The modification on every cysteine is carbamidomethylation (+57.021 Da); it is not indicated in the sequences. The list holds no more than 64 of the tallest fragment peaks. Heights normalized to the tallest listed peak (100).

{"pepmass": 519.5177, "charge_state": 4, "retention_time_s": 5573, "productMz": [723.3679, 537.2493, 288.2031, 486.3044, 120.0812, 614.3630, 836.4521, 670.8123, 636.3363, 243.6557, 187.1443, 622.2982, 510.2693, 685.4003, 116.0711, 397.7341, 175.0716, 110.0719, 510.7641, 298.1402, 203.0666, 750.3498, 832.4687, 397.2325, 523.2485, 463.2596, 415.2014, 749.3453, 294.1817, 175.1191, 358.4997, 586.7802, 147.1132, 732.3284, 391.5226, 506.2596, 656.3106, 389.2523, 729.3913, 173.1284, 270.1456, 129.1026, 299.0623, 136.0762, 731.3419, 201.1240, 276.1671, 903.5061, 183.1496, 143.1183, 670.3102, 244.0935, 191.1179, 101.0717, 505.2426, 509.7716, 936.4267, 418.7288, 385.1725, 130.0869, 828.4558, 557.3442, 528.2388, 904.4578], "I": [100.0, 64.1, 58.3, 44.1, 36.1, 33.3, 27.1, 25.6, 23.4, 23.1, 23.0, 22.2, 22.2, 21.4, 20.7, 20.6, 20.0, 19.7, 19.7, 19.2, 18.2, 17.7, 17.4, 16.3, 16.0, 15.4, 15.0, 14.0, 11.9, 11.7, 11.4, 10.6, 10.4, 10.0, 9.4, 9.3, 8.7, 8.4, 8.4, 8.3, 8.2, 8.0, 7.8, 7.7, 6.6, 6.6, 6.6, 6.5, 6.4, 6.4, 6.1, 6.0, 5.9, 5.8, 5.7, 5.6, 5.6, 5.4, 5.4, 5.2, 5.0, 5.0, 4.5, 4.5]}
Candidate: PAM(+15.99)EGPHTVHVAFAGAPITR
Probability correct: 70%
Other possibilities: P(+15.99)AMEGPHTVHVAFAGAPITR - 15%; PAMEGP(+15.99)HTVHVAFAGAPITR - 10%
Protein: Filamin-C (FLNC, Q14315)
Position in protein: 442-461
Species: Homo sapiens
Measured neutral mass: 2074.042 Da
Peak labels under the best match: y1 = 175.1191, y2 = 276.1671, y3 = 389.2523, y4 = 486.3044, y4^2 = 243.6557, y5 = 557.3442, y6 = 614.3630, y7 = 685.4003, y8 = 832.4687, y9 = 903.5061, b9 = 936.4267, b10^2 = 537.2493, b10^3 = 358.4997, b11^2 = 586.7802, b11^3 = 391.5226, b12^2 = 622.2982, b12^3 = 415.2014, b10-H2O^2 = 528.2388, imm H = 110.0719, imm F = 120.0812

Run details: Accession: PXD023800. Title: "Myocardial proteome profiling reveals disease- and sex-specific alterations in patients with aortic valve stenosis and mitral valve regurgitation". The sample originates from Homo sapiens. Conditions of this sample: run type: pooled QC; method: Q Exactive HF-X, label-free data-dependent acquisition, unfractionated. enzyme=trypsin. The data were collected using HCD fragmentation.